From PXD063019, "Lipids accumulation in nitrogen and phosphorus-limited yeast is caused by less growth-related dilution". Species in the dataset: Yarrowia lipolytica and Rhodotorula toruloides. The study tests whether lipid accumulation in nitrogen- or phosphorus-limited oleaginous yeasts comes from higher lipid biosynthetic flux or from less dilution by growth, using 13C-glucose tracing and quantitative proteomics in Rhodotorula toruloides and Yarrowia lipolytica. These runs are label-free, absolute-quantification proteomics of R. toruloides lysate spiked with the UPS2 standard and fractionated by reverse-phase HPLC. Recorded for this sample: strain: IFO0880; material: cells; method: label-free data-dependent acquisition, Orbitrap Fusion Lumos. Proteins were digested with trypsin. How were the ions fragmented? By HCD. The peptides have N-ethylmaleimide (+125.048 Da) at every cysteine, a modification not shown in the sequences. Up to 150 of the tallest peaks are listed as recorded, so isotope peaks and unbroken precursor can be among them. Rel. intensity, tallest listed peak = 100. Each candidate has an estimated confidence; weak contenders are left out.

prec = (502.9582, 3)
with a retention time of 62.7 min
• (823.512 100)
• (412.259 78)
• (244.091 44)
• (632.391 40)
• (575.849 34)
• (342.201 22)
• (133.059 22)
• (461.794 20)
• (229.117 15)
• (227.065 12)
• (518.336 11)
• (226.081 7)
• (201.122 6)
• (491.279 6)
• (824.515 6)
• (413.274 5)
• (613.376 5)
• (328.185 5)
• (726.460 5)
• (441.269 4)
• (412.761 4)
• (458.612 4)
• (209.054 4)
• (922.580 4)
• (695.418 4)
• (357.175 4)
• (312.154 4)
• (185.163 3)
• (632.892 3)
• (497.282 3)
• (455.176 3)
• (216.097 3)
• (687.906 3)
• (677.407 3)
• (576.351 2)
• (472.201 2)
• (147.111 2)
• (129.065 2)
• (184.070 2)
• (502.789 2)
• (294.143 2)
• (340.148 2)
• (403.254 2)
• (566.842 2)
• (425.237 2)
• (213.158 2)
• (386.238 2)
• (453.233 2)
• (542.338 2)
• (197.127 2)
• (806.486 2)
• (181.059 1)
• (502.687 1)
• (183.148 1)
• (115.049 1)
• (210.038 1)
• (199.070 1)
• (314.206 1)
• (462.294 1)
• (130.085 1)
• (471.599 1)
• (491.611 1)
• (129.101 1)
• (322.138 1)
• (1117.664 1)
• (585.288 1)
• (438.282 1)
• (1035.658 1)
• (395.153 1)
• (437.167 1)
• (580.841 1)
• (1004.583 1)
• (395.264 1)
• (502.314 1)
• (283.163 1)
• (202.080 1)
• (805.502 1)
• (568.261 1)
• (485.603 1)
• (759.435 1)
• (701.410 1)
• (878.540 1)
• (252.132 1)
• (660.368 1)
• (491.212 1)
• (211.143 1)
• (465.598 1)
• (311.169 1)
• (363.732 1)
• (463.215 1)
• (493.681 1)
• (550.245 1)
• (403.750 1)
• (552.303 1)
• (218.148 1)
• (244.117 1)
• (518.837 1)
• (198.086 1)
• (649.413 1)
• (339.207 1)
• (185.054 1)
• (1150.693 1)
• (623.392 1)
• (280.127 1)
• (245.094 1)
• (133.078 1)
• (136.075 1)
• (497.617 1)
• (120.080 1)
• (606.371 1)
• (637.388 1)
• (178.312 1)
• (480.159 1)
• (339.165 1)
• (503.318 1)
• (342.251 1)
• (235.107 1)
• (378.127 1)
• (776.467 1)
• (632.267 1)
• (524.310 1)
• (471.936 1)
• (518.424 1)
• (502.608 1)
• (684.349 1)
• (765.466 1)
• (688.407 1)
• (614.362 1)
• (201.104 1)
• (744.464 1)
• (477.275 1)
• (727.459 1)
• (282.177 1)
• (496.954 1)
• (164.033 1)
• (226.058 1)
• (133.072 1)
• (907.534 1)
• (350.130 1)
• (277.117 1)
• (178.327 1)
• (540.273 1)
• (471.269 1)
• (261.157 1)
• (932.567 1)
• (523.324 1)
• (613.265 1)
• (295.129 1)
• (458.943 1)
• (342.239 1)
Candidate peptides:
#1 DQLDLVPLARPAAK	99%
Mods: none | Chemical formula: C67H115N19O20 | Mass error: -2.5 ppm | Matched intensity: 81% | Protein: CPSF A subunit region-domain containing protein (FGENESH: predicted gene_6.2, A0A0K3CBU2) | Location: 855-868 | Protein's organism: Rhodotorula toruloides | Observed mass: 1505.853 Da | Order not fixed by the main ion series: D1-Q2, P11-A12
Ion assignments:
823.512 → y8
412.259 → y8²⁺
244.091 → b2
632.391 → y12²⁺
575.849 → y11²⁺
342.201 → int(LDL)
461.794 → y9²⁺
229.117 → int(LD)
227.065 → b2-NH3
518.336 → y10²⁺
226.081 → b2-H2O
201.122 → y2-NH3
824.515 → y8 13C
613.376 → y6
328.185 → int(DLV)
726.460 → y7
441.269 → int(LDLV)
412.761 → y8²⁺ 13C
922.580 → y9
357.175 → b3
185.163 → int(LV-CO)
632.892 → y12²⁺ 13C
497.282 → prec-NH3³⁺
455.176 → b4-NH3
216.097 → a2
687.906 → y13-NH3²⁺
576.351 → y11²⁺ 13C
472.201 → b4
147.111 → y1
340.148 → b3-NH3
566.842 → y11-H2O²⁺
425.237 → int(DLVP)
213.158 → int(LV)
386.238 → y4
542.338 → y5
197.127 → int(VP)
806.486 → y8-NH3
183.148 → int(PL-CO)
462.294 → y9²⁺ 13C
130.085 → y1-NH3
129.101 → y1-H2O
585.288 → b5
438.282 → int(PLAR)
1035.658 → y10
568.261 → b5-NH3
211.143 → int(PL)
363.732 → y7²⁺
403.750 → y8-NH3²⁺
218.148 → y2
518.837 → y10²⁺ 13C
1150.693 → y11
623.392 → y12-H2O²⁺
245.094 → b2 13C
497.617 → prec-NH3³⁺ 13C
606.371 → int(PLARPA)
339.165 → b3-H2O
684.349 → b6
688.407 → y13-NH3²⁺ 13C
727.459 → y7 13C
496.954 → prec-H2O³⁺